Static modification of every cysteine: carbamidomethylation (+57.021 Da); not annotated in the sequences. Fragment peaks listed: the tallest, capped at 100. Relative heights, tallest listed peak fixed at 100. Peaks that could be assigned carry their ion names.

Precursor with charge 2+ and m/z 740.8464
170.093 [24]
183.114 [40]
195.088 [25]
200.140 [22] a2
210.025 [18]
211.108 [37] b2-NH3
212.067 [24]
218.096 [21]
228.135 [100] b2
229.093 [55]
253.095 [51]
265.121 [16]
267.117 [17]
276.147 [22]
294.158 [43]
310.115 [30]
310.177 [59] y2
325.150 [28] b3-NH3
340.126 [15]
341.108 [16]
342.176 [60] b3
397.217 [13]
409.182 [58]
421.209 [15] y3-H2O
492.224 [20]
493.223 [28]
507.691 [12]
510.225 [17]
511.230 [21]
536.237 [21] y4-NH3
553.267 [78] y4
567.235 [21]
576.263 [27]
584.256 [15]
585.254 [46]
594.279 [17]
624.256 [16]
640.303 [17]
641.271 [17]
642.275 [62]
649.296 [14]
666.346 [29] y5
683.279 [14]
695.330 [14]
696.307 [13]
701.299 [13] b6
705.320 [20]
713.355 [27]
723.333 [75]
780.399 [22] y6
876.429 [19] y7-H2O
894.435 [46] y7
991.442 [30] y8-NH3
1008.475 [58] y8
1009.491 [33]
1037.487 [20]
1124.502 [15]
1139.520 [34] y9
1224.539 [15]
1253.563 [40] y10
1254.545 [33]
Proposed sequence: LNNMNNNINEYK [confident, 99%]
Modified residues: none; Calculated mass: 1479.6776 Da; Precursor error: +0.4 ppm; Matched intensity: 39%; Cleavages seen: 8 of 11; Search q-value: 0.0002; Observed mass: 1479.678 Da; Residues whose order the peaks leave open: L1-N2, N9-E10, Y11-K12

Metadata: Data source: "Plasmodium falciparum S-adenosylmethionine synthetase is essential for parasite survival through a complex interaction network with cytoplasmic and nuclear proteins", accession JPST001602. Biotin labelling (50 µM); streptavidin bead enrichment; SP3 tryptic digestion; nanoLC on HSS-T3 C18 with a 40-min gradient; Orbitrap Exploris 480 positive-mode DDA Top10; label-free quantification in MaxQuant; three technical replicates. Recorded for this sample: organism: Plasmodium falciparum; strain: NF54; extract: streptavidin pull-down of biotinylated proteins; method: nanoLC-MS/MS Orbitrap Exploris 480 DDA positive mode. Proteolytic enzyme: trypsin. These are HCD spectra.